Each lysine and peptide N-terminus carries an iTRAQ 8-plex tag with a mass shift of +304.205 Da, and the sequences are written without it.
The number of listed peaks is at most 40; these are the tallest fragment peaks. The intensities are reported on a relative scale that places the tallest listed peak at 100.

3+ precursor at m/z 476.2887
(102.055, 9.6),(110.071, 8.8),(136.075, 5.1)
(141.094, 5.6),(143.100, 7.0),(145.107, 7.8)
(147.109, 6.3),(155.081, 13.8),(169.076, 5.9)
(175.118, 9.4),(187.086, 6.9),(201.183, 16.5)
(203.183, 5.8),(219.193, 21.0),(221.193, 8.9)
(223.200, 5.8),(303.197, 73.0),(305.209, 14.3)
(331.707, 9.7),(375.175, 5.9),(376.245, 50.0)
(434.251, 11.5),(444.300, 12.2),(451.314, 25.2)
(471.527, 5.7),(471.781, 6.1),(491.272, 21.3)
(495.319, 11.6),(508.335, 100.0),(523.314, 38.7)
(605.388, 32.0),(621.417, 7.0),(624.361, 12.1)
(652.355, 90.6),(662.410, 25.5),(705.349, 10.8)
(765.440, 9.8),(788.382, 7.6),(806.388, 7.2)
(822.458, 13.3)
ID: AFELGPGK, secure
PTMs: only the fixed ones | Formula: C52[13C]14H107N15[15N]2O17 | Precursor error: +0.1 ppm | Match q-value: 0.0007 | From protein: Malonyl-CoA:ACP transacylase (MAT) domain-containing protein (PTTT1_LOCUS40495, A0A8J9T2X0) | Precursor neutral mass: 1425.844 Da
Annotation:
(102.055, 9.6) Imm-E,(110.071, 8.8) unassigned,(136.075, 5.1) unassigned
(141.094, 5.6) unassigned,(143.100, 7.0) unassigned,(145.107, 7.8) unassigned
(147.109, 6.3) unassigned,(155.081, 13.8) internal GP,(169.076, 5.9) unassigned
(175.118, 9.4) unassigned,(187.086, 6.9) unassigned,(201.183, 16.5) unassigned
(203.183, 5.8) unassigned,(219.193, 21.0) unassigned,(221.193, 8.9) unassigned
(223.200, 5.8) unassigned,(303.197, 73.0) y3²⁺,(305.209, 14.3) whole tag
(331.707, 9.7) y4²⁺,(375.175, 5.9) unassigned,(376.245, 50.0) b1
(434.251, 11.5) unassigned,(444.300, 12.2) unassigned,(451.314, 25.2) y1
(471.527, 5.7) unassigned,(471.781, 6.1) unassigned,(491.272, 21.3) unassigned
(495.319, 11.6) a2,(508.335, 100.0) y2,(523.314, 38.7) b2
(605.388, 32.0) y3,(621.417, 7.0) unassigned,(624.361, 12.1) a3
(652.355, 90.6) b3,(662.410, 25.5) y4,(705.349, 10.8) unassigned
(765.440, 9.8) b4,(788.382, 7.6) unassigned,(806.388, 7.2) unassigned
(822.458, 13.3) b5

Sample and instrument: Sample: Phaeodactylum tricornutum. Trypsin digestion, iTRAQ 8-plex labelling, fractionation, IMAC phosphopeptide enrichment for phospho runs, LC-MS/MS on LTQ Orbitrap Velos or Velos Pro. Sample details: material: cells. The peptides come from proteins digested with trypsin. Mass spectrometer used: LTQ Orbitrap Velos.